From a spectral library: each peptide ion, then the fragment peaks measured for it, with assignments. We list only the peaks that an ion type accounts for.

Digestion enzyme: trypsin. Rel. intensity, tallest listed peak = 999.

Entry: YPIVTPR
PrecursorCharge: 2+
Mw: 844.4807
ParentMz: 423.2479
ms2:
- {productMz: 136.075, ab: 532, label: "immonium Y"}
- {productMz: 183.149, ab: 457, label: "int(PI-CO)"}
- {productMz: 211.144, ab: 199, label: "int(PI)"}
- {productMz: 233.129, ab: 173, label: "a2"}
- {productMz: 255.146, ab: 80, label: "y2-NH3"}
- {productMz: 261.124, ab: 97, label: "b2"}
- {productMz: 272.172, ab: 75, label: "y2"}
- {productMz: 310.213, ab: 29, label: "int(PIV)"}
- {productMz: 341.716, ab: 541, label: "y6++"}
- {productMz: 373.217, ab: 235, label: "y3"}
- {productMz: 454.274, ab: 49, label: "y4-H2O"}
- {productMz: 472.288, ab: 999, label: "y4"}
- {productMz: 585.369, ab: 968, label: "y5"}
- {productMz: 682.424, ab: 447, label: "y6"}
Posterior probability: 99%